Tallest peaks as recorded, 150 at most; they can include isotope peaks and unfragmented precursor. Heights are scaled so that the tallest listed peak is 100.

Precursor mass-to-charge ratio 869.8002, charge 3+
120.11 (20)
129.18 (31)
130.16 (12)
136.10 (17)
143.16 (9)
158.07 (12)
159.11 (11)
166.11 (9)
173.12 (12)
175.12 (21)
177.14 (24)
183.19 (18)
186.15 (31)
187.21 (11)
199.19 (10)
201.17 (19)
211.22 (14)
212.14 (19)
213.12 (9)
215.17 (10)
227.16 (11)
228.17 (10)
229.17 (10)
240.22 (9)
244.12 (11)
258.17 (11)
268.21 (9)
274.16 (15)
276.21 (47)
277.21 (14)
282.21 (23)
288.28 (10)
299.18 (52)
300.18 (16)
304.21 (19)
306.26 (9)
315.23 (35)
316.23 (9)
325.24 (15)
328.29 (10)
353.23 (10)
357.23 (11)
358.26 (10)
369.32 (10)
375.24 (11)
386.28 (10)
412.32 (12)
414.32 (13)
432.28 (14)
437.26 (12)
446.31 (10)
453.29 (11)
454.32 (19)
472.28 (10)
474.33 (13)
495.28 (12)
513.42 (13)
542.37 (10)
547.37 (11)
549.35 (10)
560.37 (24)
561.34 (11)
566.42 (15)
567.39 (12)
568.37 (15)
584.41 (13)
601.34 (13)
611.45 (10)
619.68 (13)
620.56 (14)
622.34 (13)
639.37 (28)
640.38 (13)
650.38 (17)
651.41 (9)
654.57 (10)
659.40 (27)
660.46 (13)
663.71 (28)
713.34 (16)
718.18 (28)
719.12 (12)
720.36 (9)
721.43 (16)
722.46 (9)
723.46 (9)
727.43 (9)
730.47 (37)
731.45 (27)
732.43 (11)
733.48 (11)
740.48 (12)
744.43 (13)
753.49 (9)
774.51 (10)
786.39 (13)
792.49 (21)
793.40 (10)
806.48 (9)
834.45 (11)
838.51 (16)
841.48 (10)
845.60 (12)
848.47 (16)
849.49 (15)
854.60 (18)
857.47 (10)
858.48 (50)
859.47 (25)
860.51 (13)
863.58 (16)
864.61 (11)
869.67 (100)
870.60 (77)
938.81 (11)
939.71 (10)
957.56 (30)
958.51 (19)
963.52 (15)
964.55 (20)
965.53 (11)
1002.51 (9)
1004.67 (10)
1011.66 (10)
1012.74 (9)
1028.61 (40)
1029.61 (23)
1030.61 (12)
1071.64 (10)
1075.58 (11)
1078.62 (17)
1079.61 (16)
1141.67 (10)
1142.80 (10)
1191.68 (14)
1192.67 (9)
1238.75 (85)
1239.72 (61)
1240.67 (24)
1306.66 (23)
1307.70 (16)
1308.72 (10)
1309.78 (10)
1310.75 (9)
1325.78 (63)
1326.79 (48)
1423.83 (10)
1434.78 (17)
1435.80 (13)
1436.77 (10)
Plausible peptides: {"NAILTAFPNLENAPIAVQAVQQER": "high"}
Mods: none; Calculated mass: 2606.3816 Da; Matched intensity: 27%; Protein: arginine--tRNA ligase (A0A913Y2B7); Neutral mass: 2606.379 Da; Order not fixed by the main ion series: N1-A2, F7-E11, N12-A13
Peak labels: imm. F 120.11; y1 175.12; b2 186.15; b3-17 282.21; b3 299.18; y2 304.21; b4 412.32; y3 432.28; b5 513.42; y4-18 542.37; y4 560.37; y4 13C 561.34; b6-18 566.42; b6 584.41; y5 659.40; y5 13C 660.46; y6 730.47; y7-17 841.48; y7 858.48; y7 13C 859.47; y8 957.56; y8 13C 958.51; y9 1028.61; y9 13C 1029.61; y10 1141.67; y11 1238.75; y11 13C 1239.72; y13 1423.83

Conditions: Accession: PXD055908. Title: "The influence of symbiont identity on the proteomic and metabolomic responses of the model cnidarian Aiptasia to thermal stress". Species: Exaiptasia diaphana. The sample: material: host tissue fraction (symbionts removed). The protein sample was treated with trypsin for digestion. Fragment spectra were generated by HCD and measured on Orbitrap Fusion Lumos. Low-resolution MS/MS; allow 0.5 m/z on fragment masses.